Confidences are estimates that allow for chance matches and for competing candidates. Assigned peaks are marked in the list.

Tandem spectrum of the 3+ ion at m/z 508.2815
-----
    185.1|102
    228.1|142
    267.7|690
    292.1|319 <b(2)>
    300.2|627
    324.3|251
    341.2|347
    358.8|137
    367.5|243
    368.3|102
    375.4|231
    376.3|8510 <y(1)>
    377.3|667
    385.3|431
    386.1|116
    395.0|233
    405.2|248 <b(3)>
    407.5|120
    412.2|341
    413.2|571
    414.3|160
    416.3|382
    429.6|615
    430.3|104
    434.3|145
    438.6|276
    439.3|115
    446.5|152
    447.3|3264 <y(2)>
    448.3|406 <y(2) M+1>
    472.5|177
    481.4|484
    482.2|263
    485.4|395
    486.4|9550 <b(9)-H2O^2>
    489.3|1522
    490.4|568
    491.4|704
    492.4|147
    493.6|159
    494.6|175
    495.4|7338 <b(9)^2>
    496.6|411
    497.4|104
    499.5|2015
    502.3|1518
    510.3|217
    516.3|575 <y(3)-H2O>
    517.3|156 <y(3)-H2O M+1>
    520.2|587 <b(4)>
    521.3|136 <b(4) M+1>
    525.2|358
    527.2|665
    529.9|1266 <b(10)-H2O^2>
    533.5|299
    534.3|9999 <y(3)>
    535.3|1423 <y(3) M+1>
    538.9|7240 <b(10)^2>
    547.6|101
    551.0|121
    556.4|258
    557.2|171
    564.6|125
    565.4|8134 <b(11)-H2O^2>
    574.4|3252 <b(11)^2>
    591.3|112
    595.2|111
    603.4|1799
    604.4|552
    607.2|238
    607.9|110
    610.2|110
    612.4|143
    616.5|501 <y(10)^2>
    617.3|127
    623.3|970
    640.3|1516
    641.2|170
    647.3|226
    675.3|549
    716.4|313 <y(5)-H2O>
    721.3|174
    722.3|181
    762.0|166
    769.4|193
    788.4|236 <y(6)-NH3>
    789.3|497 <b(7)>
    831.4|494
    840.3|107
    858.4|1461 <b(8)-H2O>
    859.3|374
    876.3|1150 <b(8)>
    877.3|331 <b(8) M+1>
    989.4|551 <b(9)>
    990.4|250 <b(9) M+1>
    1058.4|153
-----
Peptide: YQLDPTASISAK(tmt) 99%
PTMs: a TMT 6/10/11-plex tag on K12
Precursor error: -1.0 ppm
Share of listed intensity explained: 72%
Bond coverage: 8 of 11
Source protein: Non-selective voltage-gated ion channel VDAC2 (VDAC2, P45880)
Species: Homo sapiens
Order not fixed by the main ion series: Y1-Q2, P5-A7

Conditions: The specimen is from Homo sapiens. The digestion used trypsin. Instrument used: Orbitrap Fusion. Fragmentation used: CID. Low-resolution MS/MS; allow 0.5 m/z on fragment masses.